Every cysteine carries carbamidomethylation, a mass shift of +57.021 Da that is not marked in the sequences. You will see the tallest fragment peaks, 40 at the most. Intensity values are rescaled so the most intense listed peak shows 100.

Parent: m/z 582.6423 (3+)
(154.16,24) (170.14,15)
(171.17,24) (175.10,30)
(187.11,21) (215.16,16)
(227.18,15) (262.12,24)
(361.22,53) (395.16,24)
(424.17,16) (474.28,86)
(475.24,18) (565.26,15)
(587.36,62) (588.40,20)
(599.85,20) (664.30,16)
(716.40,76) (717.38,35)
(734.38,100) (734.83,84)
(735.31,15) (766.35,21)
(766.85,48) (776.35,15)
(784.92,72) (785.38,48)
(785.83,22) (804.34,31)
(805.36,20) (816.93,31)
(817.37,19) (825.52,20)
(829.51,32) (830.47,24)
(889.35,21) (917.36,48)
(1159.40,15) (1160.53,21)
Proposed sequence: LTGM(+15.99)EFSLLELLVSR and a sodium ion in place of a proton (+21.982 Da), position not fixed by the fragments 90%
Organism: Trichodesmium erythraeum; Neutral mass: 1744.905 Da
What each peak is: 175.10 [y1+]; 262.12 [y2+]; 361.22 [y3+]; 474.28 [y4+]; 587.36 [y5+]; 716.40 [y6+]; 829.51 [y7+]; 664.30 [y11++]; 766.85 [y13++]; 816.93 [y14++]; 215.16 [b2+]; 804.34 [b7+]; 917.36 [b8+]; 1159.40 [b10+]; 187.11 [a2+]; 475.24 [y4+ iso1]; 588.40 [y5+ iso1]; 717.38 [y6+ iso1]; 805.36 [b7+ iso1]

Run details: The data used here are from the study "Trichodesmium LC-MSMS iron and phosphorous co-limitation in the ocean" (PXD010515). Species: Trichodesmium erythraeum IMS101. Sample details: strain: IMS101. The digestion used trypsin. Instrument of acquisition: Orbitrap Fusion. Fragments were measured at unit resolution, so match them within 0.5 m/z.